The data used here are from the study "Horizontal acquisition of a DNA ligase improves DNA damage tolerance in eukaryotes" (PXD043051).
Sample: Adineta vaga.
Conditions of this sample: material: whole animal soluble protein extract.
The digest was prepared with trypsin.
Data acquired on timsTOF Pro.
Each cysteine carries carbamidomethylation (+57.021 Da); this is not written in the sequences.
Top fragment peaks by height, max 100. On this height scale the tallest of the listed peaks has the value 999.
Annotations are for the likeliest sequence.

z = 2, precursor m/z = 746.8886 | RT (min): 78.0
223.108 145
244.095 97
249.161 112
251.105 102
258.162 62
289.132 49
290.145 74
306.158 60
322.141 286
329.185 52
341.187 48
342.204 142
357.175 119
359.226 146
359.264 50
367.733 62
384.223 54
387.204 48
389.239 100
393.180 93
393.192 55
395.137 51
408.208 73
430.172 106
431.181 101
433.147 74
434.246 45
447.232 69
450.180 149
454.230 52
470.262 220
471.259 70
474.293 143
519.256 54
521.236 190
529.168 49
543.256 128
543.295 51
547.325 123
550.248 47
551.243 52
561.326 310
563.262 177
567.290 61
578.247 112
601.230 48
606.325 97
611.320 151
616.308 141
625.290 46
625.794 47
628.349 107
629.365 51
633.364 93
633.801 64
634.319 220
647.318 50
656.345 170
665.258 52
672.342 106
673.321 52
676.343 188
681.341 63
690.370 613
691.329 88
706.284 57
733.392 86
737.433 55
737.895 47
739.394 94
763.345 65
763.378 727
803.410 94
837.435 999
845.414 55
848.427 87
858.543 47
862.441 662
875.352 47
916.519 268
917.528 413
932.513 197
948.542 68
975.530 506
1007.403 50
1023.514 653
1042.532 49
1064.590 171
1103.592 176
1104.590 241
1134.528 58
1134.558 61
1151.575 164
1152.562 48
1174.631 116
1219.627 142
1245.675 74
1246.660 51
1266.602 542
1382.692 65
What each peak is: y7+ = 837.435, y8+ = 1023.514, y6+ = 690.370, y10+ = 1266.602, y5+ = 561.326, b4+ = 470.262, b5+ = 656.345, y9+ = 1151.575, y4+ = 474.293, b3+ = 342.204, int(LDQW) = 543.256, int(LDQ) = 357.175, a5+ = 628.349, int(DQW) = 430.172, int(ESDV) = 431.181, b6+ = 803.410, y10++ = 633.801, y11-H2O++ = 681.341, y9-H2O++ = 567.290, y9-NH3+ = 1134.558, y3+ = 359.264, y10-NH3++ M+1 = 625.794, y10-NH3++ = 625.290
Top candidate: ILDQWFESDVIK - high
Molecular formula: C70H105N15O21; Mass error: +1.1 ppm; Intensity explained: 35%; Bond coverage: 8 of 11; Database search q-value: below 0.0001; Residues whose order the peaks leave open: V10-K12